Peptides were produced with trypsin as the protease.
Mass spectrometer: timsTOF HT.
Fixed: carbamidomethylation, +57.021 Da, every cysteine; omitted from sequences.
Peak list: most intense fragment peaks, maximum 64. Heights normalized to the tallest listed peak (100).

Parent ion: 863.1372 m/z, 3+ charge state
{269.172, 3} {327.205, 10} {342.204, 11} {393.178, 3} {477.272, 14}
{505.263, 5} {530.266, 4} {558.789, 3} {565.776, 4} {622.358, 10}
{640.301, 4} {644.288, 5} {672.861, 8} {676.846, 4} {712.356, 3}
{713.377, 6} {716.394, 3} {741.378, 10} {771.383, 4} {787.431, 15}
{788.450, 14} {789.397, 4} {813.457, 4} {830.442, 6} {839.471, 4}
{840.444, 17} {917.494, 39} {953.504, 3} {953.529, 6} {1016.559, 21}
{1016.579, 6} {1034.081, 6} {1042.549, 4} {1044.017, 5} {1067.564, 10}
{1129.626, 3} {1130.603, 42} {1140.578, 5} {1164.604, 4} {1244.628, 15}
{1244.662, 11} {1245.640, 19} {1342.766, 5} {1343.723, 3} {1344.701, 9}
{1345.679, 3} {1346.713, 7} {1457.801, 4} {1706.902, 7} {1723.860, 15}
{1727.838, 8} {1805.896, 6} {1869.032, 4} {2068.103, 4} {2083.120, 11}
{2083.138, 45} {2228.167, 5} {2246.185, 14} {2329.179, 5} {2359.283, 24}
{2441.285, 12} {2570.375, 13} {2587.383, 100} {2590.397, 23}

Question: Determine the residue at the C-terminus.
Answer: Lysine (K)

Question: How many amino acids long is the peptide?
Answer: It has 23 residues.

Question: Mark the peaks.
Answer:
m/z 327.205: internal PTK
m/z 342.204: b3
m/z 477.272: a4
m/z 505.263: b4
m/z 622.358: y11 2+
m/z 672.861: b12 2+
m/z 788.450: y7
m/z 813.457: b7-H2O
m/z 917.494: y8
m/z 1016.559: y9
m/z 1042.549: b9-NH3
m/z 1044.017: b19 2+
m/z 1130.603: y10
m/z 1164.604: b21 2+
m/z 1245.640: b11
m/z 1342.766: y12
m/z 1344.701: b12
m/z 1457.801: b13
m/z 2083.120: y19
m/z 2228.167: y20-H2O
m/z 2246.185: y20
m/z 2359.283: y21
m/z 2441.285: b22
m/z 2587.383: precursor

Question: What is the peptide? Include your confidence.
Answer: LDIYPTKVEGQ(deam)VINVEGN(deam)DKILK
Match confidence: strong, 90%
Other contenders: none found

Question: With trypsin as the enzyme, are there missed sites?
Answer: Count: 2. Location: after K7 and K20.

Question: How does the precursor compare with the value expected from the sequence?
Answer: Expected m/z 863.1337; deviation +4.1 ppm.